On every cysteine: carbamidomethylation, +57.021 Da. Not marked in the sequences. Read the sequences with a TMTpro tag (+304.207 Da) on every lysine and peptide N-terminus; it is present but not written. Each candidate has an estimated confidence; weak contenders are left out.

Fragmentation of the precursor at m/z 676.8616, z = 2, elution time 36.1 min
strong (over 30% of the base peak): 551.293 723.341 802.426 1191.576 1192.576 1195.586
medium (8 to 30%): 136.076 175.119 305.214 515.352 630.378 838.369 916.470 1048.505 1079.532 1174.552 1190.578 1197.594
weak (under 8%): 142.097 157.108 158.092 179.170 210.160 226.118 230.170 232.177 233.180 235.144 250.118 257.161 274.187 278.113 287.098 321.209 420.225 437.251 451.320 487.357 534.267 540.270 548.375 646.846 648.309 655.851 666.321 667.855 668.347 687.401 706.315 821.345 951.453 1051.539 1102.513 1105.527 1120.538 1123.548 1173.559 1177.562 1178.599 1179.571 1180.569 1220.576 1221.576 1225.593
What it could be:
#1 PIDGDNYVR, near certain
Modified residues: only the fixed ones | Chemical formula: C53[13C]7H94N14[15N]2O19 | Calculated monoisotopic mass: 1351.7057 Da | Precursor error: +2.2 ppm | Explained intensity: 52% | Cleavages seen: 8 of 8 | Organism: Mus musculus | Residues whose order the peaks leave open: none
Ions assigned: immonium Y 136.08, y1-H2O 157.11, y1-NH3 158.09, y1 175.12, internal-NY-CO 250.12, y2-NH3 257.16, y2 274.19, internal-NY 278.11, internal-GDN 287.10, cleaved tag 305.21, y3-NH3 420.23, y3 437.25, a2 487.36, b2 515.35, y4-NH3 534.27, y4 551.29, b3 630.38, y5-H2O 648.31, y5 666.32, precursor-H2O²⁺ 667.86, precursor-NH3²⁺ 668.35, b4 687.40, y6-NH3 706.32, y6 723.34, b5 802.43, y7-NH3 821.35, y7 838.37, b6 916.47, y8 951.45, a7 1051.54, b7 1079.53, b8 1178.60

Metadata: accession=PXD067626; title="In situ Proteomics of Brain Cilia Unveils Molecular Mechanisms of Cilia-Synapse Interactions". The sample was prepared from Mus musculus. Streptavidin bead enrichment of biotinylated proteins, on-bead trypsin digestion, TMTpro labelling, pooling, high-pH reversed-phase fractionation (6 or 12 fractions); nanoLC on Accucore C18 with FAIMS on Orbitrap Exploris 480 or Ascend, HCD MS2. Experimental condition: extract: streptavidin-enriched biotinylated proteins; fraction: fraction 2. The proteins were cleaved with trypsin. The experiment used HCD for fragmentation.